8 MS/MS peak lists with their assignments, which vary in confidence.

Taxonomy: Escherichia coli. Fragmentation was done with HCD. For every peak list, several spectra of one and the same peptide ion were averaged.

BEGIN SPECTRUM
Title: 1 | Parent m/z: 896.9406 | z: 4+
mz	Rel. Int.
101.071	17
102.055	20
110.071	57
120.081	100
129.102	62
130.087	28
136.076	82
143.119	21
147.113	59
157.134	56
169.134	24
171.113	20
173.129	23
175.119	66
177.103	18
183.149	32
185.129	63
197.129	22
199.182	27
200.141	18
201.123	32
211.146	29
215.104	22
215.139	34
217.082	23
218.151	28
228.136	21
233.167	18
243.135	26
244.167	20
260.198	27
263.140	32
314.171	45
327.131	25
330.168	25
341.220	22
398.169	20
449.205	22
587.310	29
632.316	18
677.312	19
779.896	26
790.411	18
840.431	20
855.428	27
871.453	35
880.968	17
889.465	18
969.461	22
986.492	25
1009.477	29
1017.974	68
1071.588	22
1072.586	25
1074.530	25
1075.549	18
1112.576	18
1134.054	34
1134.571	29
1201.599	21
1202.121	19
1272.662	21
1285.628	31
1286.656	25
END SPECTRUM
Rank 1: YGLDVELVGFSGSLLPNDATNHGELDANVFQHR
Posterior probability: 0.90
Other possibilities: none
Interpreted peaks: 101.07 = Imm-Q; 102.06 = Imm-E; 110.07 = Imm-H; 120.08 = Imm-F; 136.08 = Imm-Y; 175.12 = y_1; 327.13 = int(PND); 398.17 = int(PNDA); 449.21 = b_4; 587.31 = y_4; 677.31 = b_6; 790.41 = b_7; 871.45 = y_7; 889.47 = b_8; 969.46 = y_17++; 986.49 = y_8; 1009.48 = y_18-NH3++; 1017.97 = y_18++; 1074.53 = y_19++; 1075.55 = b_10-H2O; 1285.63 = y_11

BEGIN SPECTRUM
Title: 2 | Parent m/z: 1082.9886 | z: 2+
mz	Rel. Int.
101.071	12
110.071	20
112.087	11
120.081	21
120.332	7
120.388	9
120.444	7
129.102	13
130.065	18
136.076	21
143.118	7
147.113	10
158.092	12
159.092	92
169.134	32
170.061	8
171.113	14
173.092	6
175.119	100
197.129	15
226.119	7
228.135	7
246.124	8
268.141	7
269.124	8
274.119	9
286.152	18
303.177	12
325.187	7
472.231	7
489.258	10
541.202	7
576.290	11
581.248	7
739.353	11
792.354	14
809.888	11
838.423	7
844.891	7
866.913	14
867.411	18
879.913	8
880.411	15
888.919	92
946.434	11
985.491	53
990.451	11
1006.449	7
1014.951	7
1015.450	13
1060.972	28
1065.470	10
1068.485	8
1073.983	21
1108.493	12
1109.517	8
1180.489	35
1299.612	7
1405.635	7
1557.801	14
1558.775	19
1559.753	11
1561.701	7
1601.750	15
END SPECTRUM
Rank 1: WSDGTPVTAQDFVYSWQR with a sodium ion in place of a proton (+21.982 Da) (unlocalised)
Posterior probability: 0.99
Other possibilities: none
Interpreted peaks: 101.07 = Imm-Q; 112.09 = Imm-R-NH3; 120.08 = Imm-F; 136.08 = Imm-Y; 158.09 = y_1-NH3; 159.09 = Imm-W; 169.13 = int(PV-CO); 173.09 = int(TA); 175.12 = y_1; 197.13 = int(PV); 246.12 = a_2; 274.12 = b_2; 286.15 = y_2-NH3; 303.18 = y_2; 472.23 = y_3-NH3; 489.26 = y_3; 576.29 = y_4; 739.35 = y_5; 838.42 = y_6; 946.43 = y_16++; 985.49 = y_7; 1065.47 = b_10; 1073.98 = parent-H2O++; 1180.49 = b_11; 1299.61 = y_10

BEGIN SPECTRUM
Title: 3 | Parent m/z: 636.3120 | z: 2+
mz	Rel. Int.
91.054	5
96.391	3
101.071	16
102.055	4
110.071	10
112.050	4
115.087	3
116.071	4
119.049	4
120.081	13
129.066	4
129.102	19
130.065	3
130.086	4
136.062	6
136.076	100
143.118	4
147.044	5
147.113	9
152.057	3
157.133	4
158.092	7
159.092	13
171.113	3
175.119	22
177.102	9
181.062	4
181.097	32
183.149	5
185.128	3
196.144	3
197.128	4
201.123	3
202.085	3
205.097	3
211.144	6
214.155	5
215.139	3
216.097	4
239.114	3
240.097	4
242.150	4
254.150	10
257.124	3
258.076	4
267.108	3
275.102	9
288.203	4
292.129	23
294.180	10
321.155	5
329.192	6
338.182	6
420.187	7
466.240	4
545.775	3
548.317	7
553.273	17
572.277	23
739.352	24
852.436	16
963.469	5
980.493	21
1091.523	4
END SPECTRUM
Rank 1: YQQLWSQYR
Posterior probability: 0.99
Other possibilities: none
Interpreted peaks: 101.07 = Imm-Q; 136.08 = Imm-Y; 158.09 = y_1-NH3; 159.09 = Imm-W; 175.12 = y_1; 214.16 = int(QL-CO); 216.10 = int(SQ); 242.15 = int(QL); 257.12 = int(QQ); 275.10 = b_2-NH3; 292.13 = b_2; 321.16 = y_2-NH3; 338.18 = y_2; 420.19 = b_3; 466.24 = y_3; 545.78 = y_8-H2O++; 553.27 = y_4; 739.35 = y_5; 852.44 = y_6; 963.47 = y_7-NH3; 980.49 = y_7; 1091.52 = y_8-NH3

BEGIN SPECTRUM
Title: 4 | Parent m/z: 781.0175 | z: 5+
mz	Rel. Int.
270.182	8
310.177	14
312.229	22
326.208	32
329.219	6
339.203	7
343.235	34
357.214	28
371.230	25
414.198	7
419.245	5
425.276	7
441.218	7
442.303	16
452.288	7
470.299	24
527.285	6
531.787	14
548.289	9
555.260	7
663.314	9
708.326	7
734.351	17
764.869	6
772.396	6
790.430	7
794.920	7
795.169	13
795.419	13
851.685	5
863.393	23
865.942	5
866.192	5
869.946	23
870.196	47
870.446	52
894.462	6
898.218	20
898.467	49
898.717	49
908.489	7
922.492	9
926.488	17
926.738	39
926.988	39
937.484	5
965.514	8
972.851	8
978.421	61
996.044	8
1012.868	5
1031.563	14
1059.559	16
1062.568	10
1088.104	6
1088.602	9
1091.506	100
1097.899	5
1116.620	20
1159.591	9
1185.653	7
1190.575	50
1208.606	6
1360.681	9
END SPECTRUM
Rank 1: VVILGQDPYHGPGQAHGLAFSVRPGIATPPSLLNMYK
Posterior probability: 0.90
Other possibilities: none
Interpreted peaks: 310.18 = y_2; 312.23 = b_3; 339.20 = int(PGIA); 414.20 = int(LGQD); 441.22 = y_3; 531.79 = y_9++; 555.26 = y_4; 790.43 = y_22+++; 965.51 = y_8; 972.85 = y_28+++; 996.04 = y_18++; 1031.56 = y_19++; 1059.56 = y_30+++; 1062.57 = y_9; 1088.10 = y_20++; 1088.60 = y_20++ iso1; 1097.90 = y_31+++; 1116.62 = y_21++; 1159.59 = y_33+++

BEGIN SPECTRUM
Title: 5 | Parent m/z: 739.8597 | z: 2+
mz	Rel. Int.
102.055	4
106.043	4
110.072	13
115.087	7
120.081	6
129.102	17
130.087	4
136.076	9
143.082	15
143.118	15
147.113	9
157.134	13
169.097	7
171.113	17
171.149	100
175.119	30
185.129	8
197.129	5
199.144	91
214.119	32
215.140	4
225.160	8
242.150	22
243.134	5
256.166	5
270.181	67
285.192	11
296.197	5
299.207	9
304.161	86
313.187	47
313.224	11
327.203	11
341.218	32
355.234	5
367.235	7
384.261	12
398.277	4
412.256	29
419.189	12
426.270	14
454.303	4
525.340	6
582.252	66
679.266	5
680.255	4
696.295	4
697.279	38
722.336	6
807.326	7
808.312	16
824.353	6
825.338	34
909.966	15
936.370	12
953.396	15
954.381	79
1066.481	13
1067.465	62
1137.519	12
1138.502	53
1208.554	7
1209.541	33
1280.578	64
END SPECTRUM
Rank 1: VVAAAIEQN[Deamidated]YDER
Posterior probability: 0.99
Other possibilities: none
Interpreted peaks: 102.06 = Imm-E; 115.09 = int(AA-CO); 136.08 = Imm-Y; 143.08 = int(AA); 143.12 = int(VA-CO); 157.13 = int(AI-CO); 171.11 = int(VA); 171.15 = a_2; 175.12 = y_1; 185.13 = int(AI); 199.14 = b_2; 214.12 = int(AAA); 215.14 = int(IE-CO); 242.15 = int(VAA); 243.13 = int(IE); 256.17 = int(AAI); 270.18 = b_3; 304.16 = y_2; 313.19 = int(VAAA); 313.22 = a_4; 327.20 = int(AAAI); 341.22 = b_4; 384.26 = a_5; 412.26 = b_5; 419.19 = y_3; 525.34 = b_6; 582.25 = y_4; 679.27 = y_5-H2O; 680.26 = y_5-NH3; 697.28 = y_5; 807.33 = y_6-H2O; 808.31 = y_6-NH3; 825.34 = y_6; 936.37 = y_7-H2O; 954.38 = y_7; 1067.47 = y_8; 1138.50 = y_9; 1209.54 = y_10; 1280.58 = y_11

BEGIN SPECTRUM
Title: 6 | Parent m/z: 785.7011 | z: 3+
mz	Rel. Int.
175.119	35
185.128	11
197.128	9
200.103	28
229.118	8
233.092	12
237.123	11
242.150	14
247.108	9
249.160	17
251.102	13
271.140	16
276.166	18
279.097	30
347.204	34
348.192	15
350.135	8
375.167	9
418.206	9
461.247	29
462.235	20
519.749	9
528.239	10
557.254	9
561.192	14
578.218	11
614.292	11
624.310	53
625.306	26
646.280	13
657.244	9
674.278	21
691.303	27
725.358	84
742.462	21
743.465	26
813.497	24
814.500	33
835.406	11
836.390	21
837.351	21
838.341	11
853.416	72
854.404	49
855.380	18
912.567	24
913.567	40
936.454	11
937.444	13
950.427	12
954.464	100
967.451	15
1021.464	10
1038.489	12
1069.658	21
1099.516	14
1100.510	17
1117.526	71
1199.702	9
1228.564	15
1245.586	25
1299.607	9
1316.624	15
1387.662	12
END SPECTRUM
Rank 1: YDANN[Deamidated]IYLAAQYTQTYNATR
Posterior probability: 0.60
Other possibilities: YDAN[Deamidated]NIYLAAQYTQTYNATR (prob. 0.35)
The site of the modification is ambiguous.
Interpreted peaks for the leading candidate: 175.12 = y_1; 185.13 = int(LA); 200.10 = int(AQ); 229.12 = int(N[Deamidated]I); 251.10 = a_2; 271.14 = int(AAQ); 276.17 = y_2; 279.10 = b_2; 347.20 = y_3; 348.19 = int(YLA); 350.14 = b_3; 418.21 = y_7-H2O++; 461.25 = y_4; 561.19 = b_5-H2O; 614.29 = y_10-H2O++; 624.31 = y_5; 625.31 = y_5 iso1; 674.28 = b_6-H2O; 725.36 = y_6; 835.41 = y_7-H2O; 836.39 = y_7-NH3; 853.42 = y_7; 936.45 = y_8-H2O; 937.44 = y_8-NH3; 950.43 = b_8-H2O; 954.46 = y_8; 1021.46 = b_9-H2O; 1099.52 = y_9-H2O; 1100.51 = y_9-NH3; 1117.53 = y_9; 1228.56 = y_10-NH3; 1245.59 = y_10; 1299.61 = y_11-NH3; 1316.62 = y_11; 1387.66 = y_12

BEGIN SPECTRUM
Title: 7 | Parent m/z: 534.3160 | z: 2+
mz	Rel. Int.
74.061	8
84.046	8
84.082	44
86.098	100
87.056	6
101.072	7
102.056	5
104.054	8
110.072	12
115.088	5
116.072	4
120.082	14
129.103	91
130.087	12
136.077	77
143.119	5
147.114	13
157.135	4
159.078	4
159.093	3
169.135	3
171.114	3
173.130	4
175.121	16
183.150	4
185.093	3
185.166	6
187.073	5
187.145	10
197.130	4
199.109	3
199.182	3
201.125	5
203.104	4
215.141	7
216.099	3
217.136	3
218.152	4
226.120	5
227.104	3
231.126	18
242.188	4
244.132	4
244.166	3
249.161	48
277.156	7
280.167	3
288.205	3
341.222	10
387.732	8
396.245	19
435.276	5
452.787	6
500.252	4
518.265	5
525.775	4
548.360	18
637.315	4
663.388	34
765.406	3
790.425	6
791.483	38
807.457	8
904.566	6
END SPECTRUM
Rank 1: YLKDLFLR
Posterior probability: 0.99
Other possibilities: none
Interpreted peaks: 84.08 = Imm-K-NH3; 86.10 = Imm-L/I; 120.08 = Imm-F; 136.08 = Imm-Y; 175.12 = y_1; 242.19 = int(LK); 244.13 = int(KD); 249.16 = a_2; 277.16 = b_2; 288.21 = y_2; 387.73 = y_6-NH3++; 396.25 = y_6++; 435.28 = y_3; 452.79 = y_7++; 548.36 = y_4; 663.39 = y_5; 791.48 = y_6; 904.57 = y_7

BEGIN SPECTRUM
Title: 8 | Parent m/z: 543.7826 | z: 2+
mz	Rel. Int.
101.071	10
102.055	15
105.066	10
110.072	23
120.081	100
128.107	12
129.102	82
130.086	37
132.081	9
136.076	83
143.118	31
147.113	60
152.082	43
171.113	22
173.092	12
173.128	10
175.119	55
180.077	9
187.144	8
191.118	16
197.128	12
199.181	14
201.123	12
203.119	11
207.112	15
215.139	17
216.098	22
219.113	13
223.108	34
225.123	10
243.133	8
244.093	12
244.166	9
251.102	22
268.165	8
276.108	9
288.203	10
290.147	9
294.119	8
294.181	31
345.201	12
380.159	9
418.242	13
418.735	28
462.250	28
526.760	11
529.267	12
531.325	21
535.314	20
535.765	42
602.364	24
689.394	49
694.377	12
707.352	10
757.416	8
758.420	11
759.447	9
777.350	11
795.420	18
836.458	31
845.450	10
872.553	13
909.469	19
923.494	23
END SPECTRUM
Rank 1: YSFSALKDR
Posterior probability: 0.99
Other possibilities: none
Interpreted peaks: 120.08 = Imm-F; 136.08 = Imm-Y; 175.12 = y_1; 223.11 = a_2; 251.10 = b_2; 290.15 = y_2; 345.20 = y_6++; 380.16 = b_3-H2O; 418.24 = y_3; 418.74 = y_7++; 462.25 = y_8++; 531.33 = y_4; 602.36 = y_5; 689.39 = y_6; 836.46 = y_7; 923.49 = y_8